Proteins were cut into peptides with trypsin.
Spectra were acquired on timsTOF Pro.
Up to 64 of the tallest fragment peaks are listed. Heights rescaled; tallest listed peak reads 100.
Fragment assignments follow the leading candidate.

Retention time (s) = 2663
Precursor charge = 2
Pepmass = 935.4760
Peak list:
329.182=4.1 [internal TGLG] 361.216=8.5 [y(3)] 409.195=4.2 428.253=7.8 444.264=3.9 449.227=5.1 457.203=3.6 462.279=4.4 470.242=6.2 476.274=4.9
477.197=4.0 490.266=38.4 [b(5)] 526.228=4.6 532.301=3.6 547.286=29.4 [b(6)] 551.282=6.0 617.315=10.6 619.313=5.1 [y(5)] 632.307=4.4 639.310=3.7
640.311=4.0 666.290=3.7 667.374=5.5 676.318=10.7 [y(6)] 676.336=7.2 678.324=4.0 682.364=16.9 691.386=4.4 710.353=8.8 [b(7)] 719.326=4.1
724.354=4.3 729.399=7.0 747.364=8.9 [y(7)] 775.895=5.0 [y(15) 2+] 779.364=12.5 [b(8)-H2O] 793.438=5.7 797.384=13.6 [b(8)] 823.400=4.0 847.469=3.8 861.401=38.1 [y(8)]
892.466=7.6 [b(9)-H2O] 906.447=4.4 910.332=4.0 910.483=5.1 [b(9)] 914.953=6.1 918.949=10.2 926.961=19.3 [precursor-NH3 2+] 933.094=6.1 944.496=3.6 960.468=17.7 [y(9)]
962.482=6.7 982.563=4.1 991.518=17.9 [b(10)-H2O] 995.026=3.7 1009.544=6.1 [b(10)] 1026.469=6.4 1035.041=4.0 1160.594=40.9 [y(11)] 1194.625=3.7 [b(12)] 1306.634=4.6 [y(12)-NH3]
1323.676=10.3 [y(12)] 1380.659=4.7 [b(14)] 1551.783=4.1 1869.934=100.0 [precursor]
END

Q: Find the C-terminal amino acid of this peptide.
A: R, arginine.

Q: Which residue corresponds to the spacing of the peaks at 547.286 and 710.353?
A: Peak-to-peak difference 163.067; matches tyrosine (Y), residue mass 163.063.

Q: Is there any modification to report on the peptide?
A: No, there is none to report.

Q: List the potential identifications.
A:
1. AFTGLGYSLVNAGEESVR (prob. 99%)

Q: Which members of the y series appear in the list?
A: y3, y5, y6, y7, y8, y9, y11, y12 and y15.

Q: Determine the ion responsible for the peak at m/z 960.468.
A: m/z 960.468 is due to y(9), that is, the last 9 residues (VNAGEESVR), charge 1+.